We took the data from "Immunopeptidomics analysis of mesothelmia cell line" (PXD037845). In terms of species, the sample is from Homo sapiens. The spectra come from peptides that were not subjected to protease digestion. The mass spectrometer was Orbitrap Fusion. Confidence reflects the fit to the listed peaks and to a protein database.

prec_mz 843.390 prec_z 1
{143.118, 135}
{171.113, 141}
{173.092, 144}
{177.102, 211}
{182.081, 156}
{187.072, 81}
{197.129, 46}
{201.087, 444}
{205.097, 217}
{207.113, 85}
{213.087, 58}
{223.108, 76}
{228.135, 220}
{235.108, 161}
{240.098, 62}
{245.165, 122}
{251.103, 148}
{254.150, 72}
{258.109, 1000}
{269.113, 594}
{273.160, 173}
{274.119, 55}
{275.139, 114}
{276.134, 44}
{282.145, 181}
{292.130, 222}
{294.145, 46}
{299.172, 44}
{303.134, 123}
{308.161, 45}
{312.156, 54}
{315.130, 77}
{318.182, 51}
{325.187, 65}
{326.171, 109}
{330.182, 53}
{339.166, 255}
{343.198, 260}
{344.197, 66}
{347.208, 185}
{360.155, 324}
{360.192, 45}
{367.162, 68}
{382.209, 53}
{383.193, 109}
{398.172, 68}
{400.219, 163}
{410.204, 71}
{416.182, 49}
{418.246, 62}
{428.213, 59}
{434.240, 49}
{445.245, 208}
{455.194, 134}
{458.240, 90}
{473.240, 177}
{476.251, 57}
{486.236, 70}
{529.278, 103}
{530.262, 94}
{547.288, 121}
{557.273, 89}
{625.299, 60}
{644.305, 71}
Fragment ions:
y1: 182.08
y2: 269.11
y3: 416.18
b2: 201.09
b3: 258.11
b5: 428.21
y2-18: 251.10
y3-18: 398.17
y4-18: 455.19
y6-18: 625.30
b5-18: 410.20
b6-18: 557.27
b7-18: 644.31
a2: 173.09
a5: 400.22
GLG internal: 228.14
GFS-18 internal: 274.12
GFS internal: 292.13
LGF internal: 318.18
Call: AEGLGFSY
Est. probability: 0.99
Other possibilities: none
Elemental formula: C39H54N8O13
Backbone bonds with an ion: 5 of 7
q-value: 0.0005
Stretches of unproven order: A1-E2, L4-G5